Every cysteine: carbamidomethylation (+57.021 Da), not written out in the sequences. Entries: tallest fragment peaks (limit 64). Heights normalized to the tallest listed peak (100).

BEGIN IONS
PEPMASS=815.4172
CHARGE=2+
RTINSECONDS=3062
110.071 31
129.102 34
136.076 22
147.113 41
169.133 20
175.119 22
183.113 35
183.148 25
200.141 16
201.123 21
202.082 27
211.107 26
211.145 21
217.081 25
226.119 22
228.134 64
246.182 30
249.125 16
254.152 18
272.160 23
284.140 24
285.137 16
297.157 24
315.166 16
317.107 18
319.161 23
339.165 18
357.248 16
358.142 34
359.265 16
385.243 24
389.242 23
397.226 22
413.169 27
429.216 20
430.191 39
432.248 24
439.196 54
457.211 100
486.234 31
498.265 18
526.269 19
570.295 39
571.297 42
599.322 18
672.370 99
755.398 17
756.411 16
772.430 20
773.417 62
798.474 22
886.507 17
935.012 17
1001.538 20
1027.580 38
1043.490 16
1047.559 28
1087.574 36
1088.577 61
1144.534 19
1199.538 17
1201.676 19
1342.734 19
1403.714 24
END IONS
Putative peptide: LNSDISNITPWLEK - probable
Order taken from the database: L1-N2, S6-N7, P10-W11, L12-E13
Marked peaks:
672.370: y_5
228.134: b_2
773.417: y_6
147.113: y_1
430.191: b_4
1087.574: y_9
129.102: y_1-H2O
413.169: b_4-NH3
211.107: b_2-NH3
297.157: b_3-H2O
389.242: y_3
397.226: int PWL
429.216: int WLE
526.269: int PWLE
317.107: int NSD
886.507: y_7
755.398: y_6-H2O
315.166: b_3
200.141: a_2

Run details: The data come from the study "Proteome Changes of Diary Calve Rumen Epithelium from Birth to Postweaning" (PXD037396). The sample derives from Bos taurus. Sample conditions: strain: Holstein; material: rumen epithelium. The enzyme used for digestion was trypsin. Which instrument and fragmentation? Q Exactive HF and HCD.